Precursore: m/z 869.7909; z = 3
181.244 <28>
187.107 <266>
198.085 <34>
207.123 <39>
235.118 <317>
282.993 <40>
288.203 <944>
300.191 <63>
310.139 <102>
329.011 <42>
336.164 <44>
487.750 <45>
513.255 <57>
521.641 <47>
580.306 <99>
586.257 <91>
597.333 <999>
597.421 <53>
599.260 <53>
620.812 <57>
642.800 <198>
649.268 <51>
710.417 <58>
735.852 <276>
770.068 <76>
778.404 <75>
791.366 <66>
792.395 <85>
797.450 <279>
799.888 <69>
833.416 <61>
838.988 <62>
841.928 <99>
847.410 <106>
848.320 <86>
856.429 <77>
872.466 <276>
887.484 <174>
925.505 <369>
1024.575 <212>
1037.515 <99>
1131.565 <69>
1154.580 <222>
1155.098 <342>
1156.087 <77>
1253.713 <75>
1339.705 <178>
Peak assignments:
b2	187.11
PH-28 internal	207.12
PH internal	235.12
y2	288.20
b3	300.19
PPD internal	310.14
PHT internal	336.16
y5-17	580.31
y5	597.33
y6	710.42
b13(2+)	735.85
b14(2+)	792.40
y7	797.45
b15(2+)	841.93
y8	925.51
y9	1024.58
y18(2+)	1037.52
b10	1131.57
y20(2+)	1154.58
y12	1339.71
Proposed peptides:
  SVLPHTGYIYHSDIVQSLPPDLR [near certain]
Mods: none; Formula: C119H183N31O35; Calculated mass: 2606.3493 Da; Explained intensity: 67%; Source protein: U4/U6 small nuclear ribonucleoprotein Prp31 (PRPF31, Q8WWY3); Species: Homo sapiens

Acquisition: The biological source of the sample is Homo sapiens. Sample conditions: strain: K562; treatment: none (nuclear proteome); extract: nuclear extract, FASP digest; method: label-free, SAX fractionation; fraction: SAX pH 4. For these spectra the fragmentation method was HCD.